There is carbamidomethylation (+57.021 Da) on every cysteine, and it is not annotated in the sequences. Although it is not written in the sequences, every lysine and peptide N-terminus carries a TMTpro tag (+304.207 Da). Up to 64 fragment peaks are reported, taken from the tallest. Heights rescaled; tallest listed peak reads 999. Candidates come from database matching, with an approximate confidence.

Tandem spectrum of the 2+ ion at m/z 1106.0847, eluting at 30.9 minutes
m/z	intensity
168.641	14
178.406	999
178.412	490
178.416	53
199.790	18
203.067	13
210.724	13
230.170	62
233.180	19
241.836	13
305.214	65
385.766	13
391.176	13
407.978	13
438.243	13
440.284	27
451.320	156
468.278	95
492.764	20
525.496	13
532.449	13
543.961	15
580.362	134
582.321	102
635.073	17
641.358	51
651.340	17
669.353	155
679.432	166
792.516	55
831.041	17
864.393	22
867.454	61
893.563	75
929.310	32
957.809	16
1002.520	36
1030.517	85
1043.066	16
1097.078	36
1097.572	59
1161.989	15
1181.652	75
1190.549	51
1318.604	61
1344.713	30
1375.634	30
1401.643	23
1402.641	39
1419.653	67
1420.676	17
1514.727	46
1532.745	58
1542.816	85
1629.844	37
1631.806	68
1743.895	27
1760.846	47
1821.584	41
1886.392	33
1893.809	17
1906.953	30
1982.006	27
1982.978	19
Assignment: YNSPTYCQTIVEK [0.99]
Monoisotopic mass: 2210.1539 Da | Mass error: +0.5 ppm | Share of listed intensity explained: 49% | From protein: SEC23-interacting protein (SEC23IP, Q9Y6Y8) | Protein's organism: Homo sapiens | Cleavage: one end was not made by the enzyme | Residues the ladder does not order: P4-T5
Labelled peaks:
168.641	14	n/a
178.406	999	n/a
178.412	490	n/a
178.416	53	n/a
199.790	18	n/a
203.067	13	n/a
210.724	13	n/a
230.170	62	n/a
233.180	19	n/a
241.836	13	n/a
305.214	65	tag ion
385.766	13	n/a
391.176	13	n/a
407.978	13	n/a
438.243	13	n/a
440.284	27	a1
451.320	156	y1
468.278	95	b1
492.764	20	n/a
525.496	13	n/a
532.449	13	n/a
543.961	15	n/a
580.362	134	y2
582.321	102	b2
635.073	17	n/a
641.358	51	a3
651.340	17	b3-H2O
669.353	155	b3
679.432	166	y3
792.516	55	y4
831.041	17	n/a
864.393	22	n/a
867.454	61	b5
893.563	75	y5
929.310	32	n/a
957.809	16	n/a
1002.520	36	a6
1030.517	85	b6
1043.066	16	n/a
1097.078	36	parent-H2O^2+
1097.572	59	parent-NH3^2+
1161.989	15	n/a
1181.652	75	y7
1190.549	51	b7
1318.604	61	b8
1344.713	30	y8
1375.634	30	n/a
1401.643	23	b9-H2O
1402.641	39	b9-H2O M+1
1419.653	67	b9
1420.676	17	n/a
1514.727	46	b10-H2O
1532.745	58	b10
1542.816	85	y10
1629.844	37	y11
1631.806	68	b11
1743.895	27	y12
1760.846	47	b12
1821.584	41	n/a
1886.392	33	n/a
1893.809	17	n/a
1906.953	30	n/a
1982.006	27	n/a
1982.978	19	n/a

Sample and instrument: Sample from Homo sapiens. Recorded for this sample: strain: HCT116; material: cell lysate; extract: soluble fraction after 48-58 °C heat gradient; multiplexed treatments: water control, O-acetyl-ADP-ribose, ADP-ribose, nicotinamide, NAD, AMP (1 mM each). Proteins were subjected to digestion with trypsin. The instrument was Orbitrap Fusion Lumos, and the fragmentation method was HCD.